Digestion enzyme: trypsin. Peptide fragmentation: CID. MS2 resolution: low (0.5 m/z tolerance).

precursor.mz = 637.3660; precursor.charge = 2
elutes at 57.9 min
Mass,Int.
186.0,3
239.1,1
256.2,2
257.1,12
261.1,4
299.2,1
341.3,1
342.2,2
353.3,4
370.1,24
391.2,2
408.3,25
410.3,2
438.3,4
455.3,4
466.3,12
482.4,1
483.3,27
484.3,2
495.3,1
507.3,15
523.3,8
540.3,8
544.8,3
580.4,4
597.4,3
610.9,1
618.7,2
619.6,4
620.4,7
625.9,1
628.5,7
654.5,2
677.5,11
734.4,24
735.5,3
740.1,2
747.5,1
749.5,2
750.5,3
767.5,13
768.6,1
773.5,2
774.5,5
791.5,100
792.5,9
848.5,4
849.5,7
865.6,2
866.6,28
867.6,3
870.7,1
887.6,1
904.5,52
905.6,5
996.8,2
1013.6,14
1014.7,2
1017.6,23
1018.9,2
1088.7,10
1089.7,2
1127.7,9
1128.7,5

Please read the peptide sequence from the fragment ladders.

Charge 2+ and m/z 637.3660 put the neutral mass of the precursor at 1272.717 Da.

y-ion series, C-terminus onward, starting at 19.018 (water plus a proton):
y2 261.1: +242.1 = a gap that could be E + L/I, or K/Q + N
y3 408.3: +147.2 = F
y4 507.3: +99.0 = V
y5 620.4: +113.1 = L/I
y6 677.5: +57.1 = G
y7 734.4: +56.9 = G
y8 791.5: +57.1 = G
y9 904.5: +113.0 = L/I
y10 1017.6: +113.1 = L/I
y11 1088.7: +71.1 = A
From the final y ion to the full peptide (MH+): 185.0 = a gap that could be A + N, or G + K/Q

b ladder, read from the N-terminal end, beginning with a proton (1.007):
b2 186.0: +185.0 = a gap that could be A + N, or G + K/Q
b3 257.1: +71.1 = A
b4 370.1: +113.0 = L/I
b5 483.3: +113.2 = L/I
b6 540.3: +57.0 = G
b7 597.4: +57.1 = G
b9 767.5: +170.1 = a gap that could be A + V, or G + L/I
b10 866.6: +99.1 = V
b11 1013.6: +147.0 = F
b12 1127.7: +114.1 = N
Beyond the last b ion, up to the whole peptide (MH+, less water): 128.0 = K/Q

These singly charged ions give only part of the sequence: [185.0]ALLGGGLVFN(K/Q). Read L as L or I.

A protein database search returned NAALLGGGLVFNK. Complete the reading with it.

NA accounts for the 185.0 gap (calc. 185.080).
Total: 1272.719 Da calculated, 1272.717 Da from the precursor.

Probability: 0.99
Assigned peaks: y8 at 791.5; y9 at 904.5; b10 at 866.6; b5 at 483.3; y3 at 408.3; b4 at 370.1; y7 at 734.4; y10 at 1017.6; y4 at 507.3; b11 at 1013.6; b9 at 767.5; b5-17 at 466.3; b3 at 257.1; y6 at 677.5; y11 at 1088.7; b12 at 1127.7; y8 13C at 792.5; b6-17 at 523.3; b6 at 540.3; precursor-18^2 at 628.5; b10-17 at 849.5; y5 at 620.4; y9 13C at 905.6; y8-17 at 774.5; b12 13C at 1128.7; y2 at 261.1; b10-18 at 848.5; a5 at 455.3; b4-17 at 353.3; b7 at 597.4; y7 13C at 735.5; b9-17 at 750.5; b2 at 186.0; y11^2 at 544.8; b10 13C at 867.6; y11 13C at 1089.7; b5 13C at 484.3; b11 13C at 1014.7; b9 13C at 768.6